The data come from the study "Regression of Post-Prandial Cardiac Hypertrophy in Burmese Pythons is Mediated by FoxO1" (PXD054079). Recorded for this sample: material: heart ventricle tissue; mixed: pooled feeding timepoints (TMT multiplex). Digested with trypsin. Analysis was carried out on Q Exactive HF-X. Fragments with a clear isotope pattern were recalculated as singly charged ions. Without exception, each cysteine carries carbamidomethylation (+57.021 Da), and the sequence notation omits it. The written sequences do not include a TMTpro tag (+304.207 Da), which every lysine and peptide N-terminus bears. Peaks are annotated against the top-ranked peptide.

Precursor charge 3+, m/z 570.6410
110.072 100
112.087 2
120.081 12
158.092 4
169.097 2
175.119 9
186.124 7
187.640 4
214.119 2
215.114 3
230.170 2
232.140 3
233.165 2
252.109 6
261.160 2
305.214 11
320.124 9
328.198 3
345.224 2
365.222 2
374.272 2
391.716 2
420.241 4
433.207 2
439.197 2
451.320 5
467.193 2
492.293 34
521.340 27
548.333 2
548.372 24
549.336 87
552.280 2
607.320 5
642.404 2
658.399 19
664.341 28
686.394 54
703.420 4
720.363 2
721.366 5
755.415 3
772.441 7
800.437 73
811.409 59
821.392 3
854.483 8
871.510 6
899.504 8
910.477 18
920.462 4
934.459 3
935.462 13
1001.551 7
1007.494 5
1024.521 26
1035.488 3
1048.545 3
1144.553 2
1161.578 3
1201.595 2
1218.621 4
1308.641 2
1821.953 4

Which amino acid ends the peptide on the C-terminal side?
Arginine (R).

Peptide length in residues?
12 residues in total.

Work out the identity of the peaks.
175.119 y1 +R; 232.140 y2 +G; 345.224 y3 +L; 492.293 y4 +F; 607.320 y5 +D; 664.341 y6 +G; 811.409 y7 +F; 910.477 y8 +V; 1024.521 y9 +N; 1161.578 y10 +H; 1308.641 y11 +F; 549.336 b2 +PF; 686.394 b3 +H; 800.437 b4 +N; 899.504 b5 +V; 1218.621 b8 +FGD; 158.092 y1-NH3; 215.114 y2-NH3; 328.198 y3-NH3; 1007.494 y9-NH3; 1144.553 y10-NH3; 391.716 b4-H2O^2; 1201.595 b8-NH3; 374.272 a1; 521.340 a2; 658.399 a3; 772.441 a4; 871.510 a5; 186.124 internal-NV-CO; 214.119 internal-NV; 233.165 internal-FL-CO; 252.109 internal-HN; 261.160 internal-FL; 320.124 internal-FGD; 433.207 internal-GDFL; 467.193 internal-FGDF; 110.072 imm(H); 112.087 imm(R-NH3); 120.081 imm(F); 305.214 tag ion

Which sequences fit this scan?
PFHNVFGDFLGR
Conf.: 0.99

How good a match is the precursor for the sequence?
Theoretical m/z 570.6409; mass error +0.1 ppm.